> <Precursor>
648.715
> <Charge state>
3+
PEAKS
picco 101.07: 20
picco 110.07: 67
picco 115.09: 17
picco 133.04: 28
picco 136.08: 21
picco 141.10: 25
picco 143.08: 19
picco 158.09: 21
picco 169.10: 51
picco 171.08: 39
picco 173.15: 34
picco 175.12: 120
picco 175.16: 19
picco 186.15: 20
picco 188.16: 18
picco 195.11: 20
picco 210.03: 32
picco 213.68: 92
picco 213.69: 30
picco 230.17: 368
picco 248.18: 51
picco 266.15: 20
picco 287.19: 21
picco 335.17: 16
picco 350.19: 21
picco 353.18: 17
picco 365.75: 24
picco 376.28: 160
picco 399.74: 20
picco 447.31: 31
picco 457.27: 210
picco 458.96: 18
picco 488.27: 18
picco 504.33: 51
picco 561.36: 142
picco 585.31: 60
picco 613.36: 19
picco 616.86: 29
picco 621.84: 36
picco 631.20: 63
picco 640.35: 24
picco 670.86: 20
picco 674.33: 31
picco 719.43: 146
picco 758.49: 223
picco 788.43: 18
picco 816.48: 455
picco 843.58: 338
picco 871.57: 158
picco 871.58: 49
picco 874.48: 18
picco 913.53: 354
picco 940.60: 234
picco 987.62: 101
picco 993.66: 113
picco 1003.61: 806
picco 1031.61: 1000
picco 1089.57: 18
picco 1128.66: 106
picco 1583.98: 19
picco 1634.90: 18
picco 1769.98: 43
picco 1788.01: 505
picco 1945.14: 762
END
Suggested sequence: [+229.1629]-GK[+229.1629]NLC[+57.0215]PPASGGAK[+229.1629] (confidence 0.99)
Calculated mass: 1943.1231 Da
Intensity explained: 63%
Protein: Plexin-A2 (PLXNA2, O75051)
Residues: 1166-1178
Stretches of unproven order: K2-N3, A8-S9
Peak annotations: 133.04 C(cam) immonium, 141.10 int(PA-28), 169.10 int(PA), 195.11 int(PP), 230.17 tag ion, 266.15 int(PPA), 287.19 b1, 353.18 int(PPAS), 376.28 y1, 399.74 y7-18^2+, 447.31 y2, 457.27 y8^2+, 504.33 y3, 561.36 y4, 585.31 y10-17^2+, 613.36 b7^2+, 719.43 y6, 758.49 b3, 816.48 y7, 843.58 a4, 871.57 b4, 913.53 y8, 1003.61 a5, 1031.61 b5, 1128.66 b6

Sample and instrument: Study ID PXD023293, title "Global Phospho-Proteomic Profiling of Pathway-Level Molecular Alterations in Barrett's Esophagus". Taxonomy: Homo sapiens. Conditions of this sample: material: esophageal biopsy; multiplexed: Barrett's esophagus, paired adjacent normal and non-Barrett's control biopsies. Enzymatic digestion was performed using trypsin. Instrument for these spectra: Q Exactive HF-X. The peak lists were processed by MaxQuant, which moves fragments of known charge to their 1+ m/z.